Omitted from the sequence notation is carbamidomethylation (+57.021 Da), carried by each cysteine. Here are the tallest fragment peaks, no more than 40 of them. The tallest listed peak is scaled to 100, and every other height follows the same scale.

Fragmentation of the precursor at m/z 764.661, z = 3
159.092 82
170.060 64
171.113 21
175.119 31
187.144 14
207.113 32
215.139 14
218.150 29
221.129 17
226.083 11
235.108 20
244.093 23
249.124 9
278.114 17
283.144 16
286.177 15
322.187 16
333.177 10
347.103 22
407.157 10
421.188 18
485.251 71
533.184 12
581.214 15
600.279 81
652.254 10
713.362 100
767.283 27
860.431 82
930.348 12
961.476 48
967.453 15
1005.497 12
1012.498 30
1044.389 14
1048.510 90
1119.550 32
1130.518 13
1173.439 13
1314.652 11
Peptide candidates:
1) YAWCADYNEASTFLDYFR (very high, 99%)
Modified residues: only the fixed ones | Calculated monoisotopic mass: 2290.9630 Da | Bonds covered: 16 of 17 | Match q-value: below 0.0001 | Neutral mass: 2290.961 Da | Residues whose order the peaks leave open: Y1-A2
Annotated peaks:
159.092 82 immonium W
170.060 64 unknown
171.113 21 unknown
175.119 31 y1
187.144 14 unknown
207.113 32 a2
215.139 14 unknown
218.150 29 unknown
221.129 17 internal-TF-CO
226.083 11 internal-NE-H2O
235.108 20 b2
244.093 23 internal-NE
249.124 9 internal-TF
278.114 17 internal-YN
283.144 16 unknown
286.177 15 unknown
322.187 16 y2
333.177 10 unknown
347.103 22 internal-CAD
407.157 10 internal-YNE
421.188 18 b3
485.251 71 y3
533.184 12 internal-WCAD
581.214 15 b4
600.279 81 y4
652.254 10 b5
713.362 100 y5
767.283 27 b6
860.431 82 y6
930.348 12 b7
961.476 48 y7
967.453 15 unknown
1005.497 12 unknown
1012.498 30 unknown
1044.389 14 b8
1048.510 90 y8
1119.550 32 y9
1130.518 13 unknown
1173.439 13 b9
1314.652 11 unknown

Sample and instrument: This one is from Paracoccus denitrificans PD1222. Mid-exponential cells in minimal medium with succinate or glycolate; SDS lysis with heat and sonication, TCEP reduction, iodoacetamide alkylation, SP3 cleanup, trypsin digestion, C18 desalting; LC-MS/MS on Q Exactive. Recorded for this sample: strain: PD1222; material: cells; time: mid-exponential phase; extract: SDS lysate, tryptic peptides (SP3). The digestion used trypsin. The mass spectrometer used for acquisition was Q Exactive.